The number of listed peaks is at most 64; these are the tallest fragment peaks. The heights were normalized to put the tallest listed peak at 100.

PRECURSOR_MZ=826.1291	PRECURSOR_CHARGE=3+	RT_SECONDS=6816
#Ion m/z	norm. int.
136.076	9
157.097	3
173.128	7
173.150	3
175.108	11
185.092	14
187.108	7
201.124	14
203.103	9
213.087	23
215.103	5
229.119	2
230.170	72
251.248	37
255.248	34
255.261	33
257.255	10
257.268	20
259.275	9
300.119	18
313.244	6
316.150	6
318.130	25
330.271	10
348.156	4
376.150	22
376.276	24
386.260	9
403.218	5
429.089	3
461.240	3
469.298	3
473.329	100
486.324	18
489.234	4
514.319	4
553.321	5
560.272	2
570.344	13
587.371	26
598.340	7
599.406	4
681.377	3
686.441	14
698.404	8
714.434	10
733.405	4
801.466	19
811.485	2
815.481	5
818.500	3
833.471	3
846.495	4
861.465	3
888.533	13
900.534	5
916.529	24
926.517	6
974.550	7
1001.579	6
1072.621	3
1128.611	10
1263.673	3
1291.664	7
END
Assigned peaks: 376.276 y1 | 473.329 y2 | 587.371 y3 | 686.441 y4 | 801.466 y5 | 900.534 y6 | 1001.579 y7 | 1072.621 y8 | 203.103 b2 | 318.130 b3 | 916.529 b6 | 1128.611 b8 | 1291.664 b9 | 570.344 y3-NH3 | 185.092 b2-H2O | 300.119 b3-H2O | 175.108 a2 | 888.533 a6 | 1263.673 a9 | 173.128 internal-TV-CO | 187.108 internal-VD-CO | 201.124 internal-TV | 213.087 internal-PD | 215.103 internal-VD | 229.119 internal-DI | 316.150 internal-TVD | 376.150 internal-PDY | 486.324 internal-QK[TMT6plex] | 489.234 internal-PDYL | 560.272 internal-PDYLA | 599.406 internal-IQK[TMT6plex] | 698.404 internal-QK[TMT6plex]PD | 714.434 internal-DIQK[TMT6plex] | 733.405 internal-K[TMT6plex]PDY | 136.076 Y immonium | 230.170 tag ion
Peptide call: TTDIQK[TMT6plex]PDYLATVDVNPK[TMT6plex]
Estimated confidence: 99%
PTMs: a TMT 6/10/11-plex tag on K6 and a TMT 6/10/11-plex tag on K18; Elemental formula: C105[13C]8H184N24[15N]2O35; Theoretical neutral mass: 2475.3626 Da; Precursor mass error: +1.1 ppm; Bond coverage: 13 of 17; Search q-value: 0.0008; Source protein: Methanethiol oxidase (A0A3Q2CXJ8); Protein positions: 34-51; Taxon: Cyprinodon variegatus; Stretches of unproven order: I4-K6, P7-D8

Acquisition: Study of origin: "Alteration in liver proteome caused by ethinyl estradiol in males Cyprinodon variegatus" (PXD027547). Source species: Cyprinodon variegatus. Sample details: run type: fraction series; material: liver; sex: male; TMT mix: 5 ethinyl estradiol 100 ng/L pools and 5 solvent control (DMSO) pools; time: 7 days exposure. Protease used: trypsin. Spectra were acquired on LTQ Orbitrap Elite.